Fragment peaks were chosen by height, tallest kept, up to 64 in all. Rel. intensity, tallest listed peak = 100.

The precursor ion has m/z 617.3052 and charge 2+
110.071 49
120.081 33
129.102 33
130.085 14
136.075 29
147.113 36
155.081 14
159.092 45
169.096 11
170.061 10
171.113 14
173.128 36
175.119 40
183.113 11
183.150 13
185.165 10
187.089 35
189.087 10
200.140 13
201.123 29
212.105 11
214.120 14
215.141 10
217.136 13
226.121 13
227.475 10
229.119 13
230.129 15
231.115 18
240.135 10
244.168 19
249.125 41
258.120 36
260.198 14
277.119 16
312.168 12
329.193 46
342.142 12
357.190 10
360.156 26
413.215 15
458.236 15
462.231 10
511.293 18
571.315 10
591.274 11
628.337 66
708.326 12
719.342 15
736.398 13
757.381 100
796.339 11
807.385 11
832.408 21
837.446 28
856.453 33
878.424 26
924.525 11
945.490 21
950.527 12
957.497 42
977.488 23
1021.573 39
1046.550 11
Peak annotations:
175.12	y1 +R
329.19	y3 +PG
458.24	y4 +E
571.32	y5 +L
628.34	y6 +G
757.38	y7 +E
856.45	y8 +V
957.50	y9 +T
277.12	b2 +EF
312.17	y3-NH3
360.16	b3-H2O
249.13	a2
120.08	immonium F
Proposed sequence: EFTVEGLEPGR [99%]
PTMs: none | Intensity explained: 34% | Backbone bonds with an ion: 8 of 10 | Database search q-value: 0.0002
Apparently also in the isolation window: AWVAVMTEAEK, 2+, precursor 617.81. Ions: y1 147.11, b3 357.19, y6 708.33, y7 807.39, y8 878.42

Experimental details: The sample was taken from Bos taurus. Conditions of this sample: strain: Holstein; material: rumen epithelium. Peptides were produced with trypsin as the protease. Recorded with HCD fragmentation (instrument: Q Exactive HF).